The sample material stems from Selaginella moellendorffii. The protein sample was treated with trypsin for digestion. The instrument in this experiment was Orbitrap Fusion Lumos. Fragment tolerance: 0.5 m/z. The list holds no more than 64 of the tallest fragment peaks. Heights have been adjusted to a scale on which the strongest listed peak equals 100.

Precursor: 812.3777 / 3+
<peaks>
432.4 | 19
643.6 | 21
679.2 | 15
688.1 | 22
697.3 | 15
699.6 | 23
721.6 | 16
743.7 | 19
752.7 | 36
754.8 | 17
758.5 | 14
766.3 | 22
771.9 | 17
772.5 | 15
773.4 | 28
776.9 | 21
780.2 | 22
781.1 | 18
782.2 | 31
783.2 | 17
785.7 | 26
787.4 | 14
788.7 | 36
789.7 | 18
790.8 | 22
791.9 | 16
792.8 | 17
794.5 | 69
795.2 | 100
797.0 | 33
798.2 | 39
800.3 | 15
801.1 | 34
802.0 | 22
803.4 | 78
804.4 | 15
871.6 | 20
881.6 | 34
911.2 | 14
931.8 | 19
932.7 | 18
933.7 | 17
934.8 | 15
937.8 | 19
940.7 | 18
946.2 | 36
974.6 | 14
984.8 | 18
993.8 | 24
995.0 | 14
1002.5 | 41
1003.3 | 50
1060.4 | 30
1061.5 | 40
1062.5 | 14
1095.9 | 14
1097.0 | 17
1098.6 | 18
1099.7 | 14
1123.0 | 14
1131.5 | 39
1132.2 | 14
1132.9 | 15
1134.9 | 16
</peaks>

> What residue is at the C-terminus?
R, that is, arginine.

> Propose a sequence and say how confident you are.
NTTGDKELDESLAEEEEIDAAR [99%]

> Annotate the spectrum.
803.4	y7
1002.5	b18 2+
1061.5	y9
1131.5	b21 2+
946.2	b17 2+
788.7	y14 2+
752.7	b14 2+
881.6	b16 2+
1060.4	y19 2+ or b19 2+
688.1	b13 2+ or y18 3+
432.4	y4
804.4	y7 isotope
1062.5	y9 isotope